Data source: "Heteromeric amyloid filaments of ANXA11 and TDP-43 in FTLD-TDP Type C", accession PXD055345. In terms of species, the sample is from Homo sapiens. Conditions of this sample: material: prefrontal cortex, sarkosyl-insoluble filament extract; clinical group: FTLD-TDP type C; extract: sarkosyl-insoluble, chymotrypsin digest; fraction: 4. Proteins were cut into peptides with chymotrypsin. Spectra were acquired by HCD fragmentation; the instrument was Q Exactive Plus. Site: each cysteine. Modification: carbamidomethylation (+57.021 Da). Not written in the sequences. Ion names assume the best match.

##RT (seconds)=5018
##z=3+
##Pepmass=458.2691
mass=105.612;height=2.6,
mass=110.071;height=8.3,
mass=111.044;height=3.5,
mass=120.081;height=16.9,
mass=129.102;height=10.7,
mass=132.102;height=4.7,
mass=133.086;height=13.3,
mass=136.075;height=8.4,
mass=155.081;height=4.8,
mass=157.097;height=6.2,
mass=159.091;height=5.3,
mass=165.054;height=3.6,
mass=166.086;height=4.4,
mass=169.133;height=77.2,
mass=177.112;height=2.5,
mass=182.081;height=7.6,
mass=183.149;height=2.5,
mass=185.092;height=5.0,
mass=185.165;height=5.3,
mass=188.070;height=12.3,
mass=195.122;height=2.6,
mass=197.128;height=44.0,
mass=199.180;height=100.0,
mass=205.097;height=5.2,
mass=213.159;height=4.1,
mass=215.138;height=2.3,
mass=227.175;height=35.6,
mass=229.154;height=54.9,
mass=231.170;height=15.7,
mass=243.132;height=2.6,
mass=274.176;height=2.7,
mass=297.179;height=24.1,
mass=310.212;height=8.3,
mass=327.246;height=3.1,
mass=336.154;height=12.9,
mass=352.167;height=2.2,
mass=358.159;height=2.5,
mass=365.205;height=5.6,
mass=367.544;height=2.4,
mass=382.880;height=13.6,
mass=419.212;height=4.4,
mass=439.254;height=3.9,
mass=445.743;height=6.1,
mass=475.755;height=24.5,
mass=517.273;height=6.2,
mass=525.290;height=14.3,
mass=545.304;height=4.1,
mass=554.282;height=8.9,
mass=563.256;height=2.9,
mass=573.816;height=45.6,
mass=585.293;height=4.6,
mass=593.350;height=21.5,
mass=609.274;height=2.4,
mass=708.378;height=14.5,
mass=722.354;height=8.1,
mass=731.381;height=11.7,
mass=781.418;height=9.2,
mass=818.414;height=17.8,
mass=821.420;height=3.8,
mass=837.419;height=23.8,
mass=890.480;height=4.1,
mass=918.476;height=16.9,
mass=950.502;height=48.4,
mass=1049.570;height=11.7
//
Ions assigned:
110.07	imm(H)
132.10	y1
169.13	PV-CO internal
185.17	VL-CO internal
197.13	PV internal
199.18	a2
213.16	VL internal
215.14	LE-CO internal
227.18	b2
229.15	y2
243.13	LE internal
297.18	y5++
310.21	IPV internal
358.16	LED internal
365.21	ARH internal
382.88	y10+++
419.21	y7++
439.25	PVLE internal
475.76	y8++
525.29	y9++
554.28	PVLED internal
573.82	y10++
593.35	y5
708.38	y6
837.42	y7
950.50	y8
1049.57	y9
Proposed sequence: IIPVLEDARHPL
How sure: firm
Alternatives: none in contention
Modifications: none | Calculated monoisotopic mass: 1371.7874 Da | Error: -1.4 ppm | Explained intensity: 71% | Bond coverage: 8 of 11 | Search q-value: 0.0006 | From protein: RNA 2'-O-methyltransferase FBLL1 (FBLL1, A6NHQ2) | Observed mass: 1371.785 Da | Cleavage: one end was not made by the enzyme | Order taken from the database: A8-H10